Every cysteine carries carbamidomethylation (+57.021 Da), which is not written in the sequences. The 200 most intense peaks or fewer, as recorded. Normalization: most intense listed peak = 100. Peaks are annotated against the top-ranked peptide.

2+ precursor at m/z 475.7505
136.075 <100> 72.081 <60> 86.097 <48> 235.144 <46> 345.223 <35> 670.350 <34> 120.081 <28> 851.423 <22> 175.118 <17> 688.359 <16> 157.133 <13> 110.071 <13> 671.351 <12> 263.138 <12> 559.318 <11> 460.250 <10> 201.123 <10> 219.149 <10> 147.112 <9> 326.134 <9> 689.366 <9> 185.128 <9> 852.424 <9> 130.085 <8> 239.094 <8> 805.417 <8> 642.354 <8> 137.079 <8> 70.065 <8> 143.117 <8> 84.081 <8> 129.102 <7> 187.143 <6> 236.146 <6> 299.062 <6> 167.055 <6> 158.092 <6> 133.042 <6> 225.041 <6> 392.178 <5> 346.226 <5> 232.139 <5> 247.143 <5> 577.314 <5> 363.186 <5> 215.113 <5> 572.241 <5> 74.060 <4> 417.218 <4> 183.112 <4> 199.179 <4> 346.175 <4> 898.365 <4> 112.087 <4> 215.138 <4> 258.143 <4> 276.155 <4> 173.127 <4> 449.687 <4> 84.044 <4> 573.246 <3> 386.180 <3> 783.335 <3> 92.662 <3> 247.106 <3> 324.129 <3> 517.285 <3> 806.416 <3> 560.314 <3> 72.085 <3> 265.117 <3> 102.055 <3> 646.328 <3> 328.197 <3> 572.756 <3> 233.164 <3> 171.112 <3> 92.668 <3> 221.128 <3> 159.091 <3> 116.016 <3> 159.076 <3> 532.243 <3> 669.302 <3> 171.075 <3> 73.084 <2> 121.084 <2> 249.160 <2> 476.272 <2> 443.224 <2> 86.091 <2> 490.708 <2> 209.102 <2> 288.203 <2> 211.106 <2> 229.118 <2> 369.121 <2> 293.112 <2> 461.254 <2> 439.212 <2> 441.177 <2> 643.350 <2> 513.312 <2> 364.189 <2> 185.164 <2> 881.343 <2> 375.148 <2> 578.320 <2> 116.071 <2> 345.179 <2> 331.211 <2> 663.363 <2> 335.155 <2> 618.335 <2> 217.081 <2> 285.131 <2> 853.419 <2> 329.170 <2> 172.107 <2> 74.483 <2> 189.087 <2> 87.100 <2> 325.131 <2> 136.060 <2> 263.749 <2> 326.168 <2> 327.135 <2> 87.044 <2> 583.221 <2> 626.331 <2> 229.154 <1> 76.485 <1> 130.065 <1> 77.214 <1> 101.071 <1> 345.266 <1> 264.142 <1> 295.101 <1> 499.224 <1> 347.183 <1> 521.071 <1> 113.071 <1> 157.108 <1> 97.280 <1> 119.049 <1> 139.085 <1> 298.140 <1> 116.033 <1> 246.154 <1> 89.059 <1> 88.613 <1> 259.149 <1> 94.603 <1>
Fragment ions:
mz,ion
72.081,V immonium
73.084,V immonium isotope
86.097,L/I immonium
87.100,L/I immonium isotope
112.087,R-NH3 immonium
136.075,Y immonium
137.079,Y immonium isotope
143.117,internal LG-CO
157.108,y1-H2O
158.092,y1-NH3
171.112,internal LG
175.118,y1
201.123,internal T[Formyl]V-CO
211.106,internal T[Formyl]V-H2O
215.113,y2-NH3
229.118,internal T[Formyl]V
232.139,y2
235.144,a2
236.146,a2 isotope
263.138,b2
264.142,b2 isotope
265.117,internal YT[Formyl]-CO
293.112,internal YT[Formyl]
328.197,y3-NH3
345.223,y3
346.226,y3 isotope
392.178,b3
443.224,y4-NH3
460.250,y4
461.254,y4 isotope
559.318,y5
670.350,y6-H2O
671.351,y6-H2O isotope
688.359,y6
689.366,y6 isotope
851.423,y7
852.424,y7 isotope
Putative IDs:
  VYT[Formyl]VDLGR, probability 90%
Theoretical neutral mass: 949.4869 Da
Error: -0.5 ppm
Bonds covered: 7 of 7
From protein: Polymeric immunoglobulin receptor (PIGR, P01833)
Protein's organism: Homo sapiens

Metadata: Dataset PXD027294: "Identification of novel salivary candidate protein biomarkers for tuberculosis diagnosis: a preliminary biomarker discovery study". The analysed material came from Homo sapiens. The sample was digested using trypsin. Peptides were fragmented with HCD and the spectra were recorded on Q Exactive.